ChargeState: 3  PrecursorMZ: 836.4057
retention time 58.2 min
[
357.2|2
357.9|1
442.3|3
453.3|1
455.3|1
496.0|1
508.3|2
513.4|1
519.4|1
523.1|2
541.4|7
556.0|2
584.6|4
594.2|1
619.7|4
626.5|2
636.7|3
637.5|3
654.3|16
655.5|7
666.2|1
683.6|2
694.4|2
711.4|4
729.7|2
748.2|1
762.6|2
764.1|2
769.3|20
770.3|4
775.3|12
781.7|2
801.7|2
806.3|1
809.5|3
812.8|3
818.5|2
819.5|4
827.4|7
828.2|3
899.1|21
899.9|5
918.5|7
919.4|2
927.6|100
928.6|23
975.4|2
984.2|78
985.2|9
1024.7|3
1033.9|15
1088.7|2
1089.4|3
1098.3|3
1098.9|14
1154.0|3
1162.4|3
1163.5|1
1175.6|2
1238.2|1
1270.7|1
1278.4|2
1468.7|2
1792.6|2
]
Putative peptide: ALQEVLGDSVEQAGSYQ[+0.9840]DPDKTR (prob. 70%); else ALQEVLGDSVEQ[+0.9840]AGSYQDPDKTR (prob. 15%)
Observed mass: 2506.195 Da
Ion assignments under the best match:
442.3  b4+
541.4  b5+
584.6  y10++
619.7  y11++
637.5  b6-NH3+
654.3  b6+
655.5  b6+ isotope
694.4  b7-NH3+
711.4  b7+
769.3  y21-H2O+++
775.3  y21+++
809.5  b8-NH3+
812.8  y22+++
899.1  y16++
918.5  y17-H2O++
927.6  y17++
984.2  y18++
1024.7  y19-H2O++
1033.9  y19++
1098.3  y20++
1162.4  y21++

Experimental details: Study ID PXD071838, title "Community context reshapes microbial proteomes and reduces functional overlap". Proteins were digested with trypsin. The fragments were produced by CID. Expect fragment mass errors of up to 0.5 m/z.